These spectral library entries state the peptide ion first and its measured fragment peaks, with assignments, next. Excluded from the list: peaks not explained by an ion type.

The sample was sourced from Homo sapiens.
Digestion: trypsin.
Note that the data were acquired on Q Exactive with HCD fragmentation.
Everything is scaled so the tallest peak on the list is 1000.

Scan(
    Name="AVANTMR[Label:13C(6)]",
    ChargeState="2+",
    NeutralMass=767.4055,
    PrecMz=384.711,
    peaks={104.054: (14, "imm(M)"), 143.118: (897, "a(2)"), 164.114: (29, "y(1)-NH3"), 171.113: (266, "b(2)"), 181.140: (97, "y(1)"), 186.088: (30, "int. AN"), 269.125: (21, "int. ANT-H2O"), 287.136: (33, "int. ANT"), 295.154: (50, "y(2)-NH3"), 312.180: (36, "y(2)"), 396.201: (27, "y(3)-NH3"), 413.226: (66, "y(3)"), 510.246: (48, "y(4)-NH3"), 527.272: (167, "y(4)"), 580.297: (27, "y(5)-H2O"), 581.281: (79, "y(5)-NH3"), 598.309: (1000, "y(5)"), 697.372: (37, "y(6)")}
)
Chance of being right: 99%

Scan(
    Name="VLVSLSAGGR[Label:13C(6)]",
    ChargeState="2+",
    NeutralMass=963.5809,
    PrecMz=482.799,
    peaks={159.113: (72, "int. VS-CO"), 164.113: (54, "y(1)-NH3"), 169.097: (57, "int. VS-H2O"), 173.128: (44, "int. SL-CO"), 181.140: (95, "y(1)"), 185.165: (991, "a(2)"), 187.108: (74, "int. VS"), 201.123: (36, "int. SL"), 213.160: (804, "b(2)"), 278.157: (43, "y(3)-NH3"), 282.183: (78, "int. LVS-H2O"), 295.183: (55, "y(3)"), 300.192: (50, "int. LVS"), 312.227: (56, "b(3)"), 366.219: (124, "y(4)"), 381.252: (39, "b(4)-H2O"), 436.228: (32, "y(5)-NH3"), 453.252: (428, "y(5)"), 566.335: (254, "y(6)"), 653.368: (1000, "y(7)"), 734.421: (51, "y(8)-H2O"), 752.437: (998, "y(8)"), 847.505: (33, "y(9)-H2O"), 865.528: (96, "y(9)")}
)
Chance of being right: 99%

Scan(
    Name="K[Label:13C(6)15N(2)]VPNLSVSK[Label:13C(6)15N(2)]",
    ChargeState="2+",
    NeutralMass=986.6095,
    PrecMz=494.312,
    peaks={137.117: (1000, "y(1)-H2O"), 236.185: (102, "b(2)"), 242.157: (66, "y(2)"), 376.722: (101, "y(7)(2+)"), 428.261: (69, "y(4)"), 655.384: (59, "y(6)"), 752.438: (648, "y(7)"), 851.491: (59, "y(8)")}
)
Chance of being right: 99%

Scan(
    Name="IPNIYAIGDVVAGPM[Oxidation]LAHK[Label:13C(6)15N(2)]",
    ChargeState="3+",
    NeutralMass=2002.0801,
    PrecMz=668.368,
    peaks={110.072: (66, "imm(H)"), 136.076: (85, "imm(Y)"), 155.128: (59, "y(1)"), 183.149: (92, "a(2)"), 211.143: (88, "b(2)"), 242.150: (108, "int. AIG"), 292.187: (101, "y(2)"), 325.187: (153, "b(3)"), 389.211: (115, "y(7)(2+)"), 416.214: (79, "y(8)-NH3(2+)"), 424.732: (78, "y(8)(2+)"), 559.289: (69, "int. PNIYA"), 598.320: (65, "y(17)(3+)"), 672.371: (172, "b(6)"), 713.416: (101, "y(7)-CH4SO"), 720.400: (91, "y(6)"), 777.416: (218, "y(7)"), 784.457: (173, "y(8)-CH4SO"), 848.456: (295, "y(8)"), 947.519: (86, "y(9)"), 957.505: (240, "b(9)"), 1056.581: (117, "b(10)"), 1097.617: (1000, "y(11)-CH4SO")}
)
Chance of being right: 99%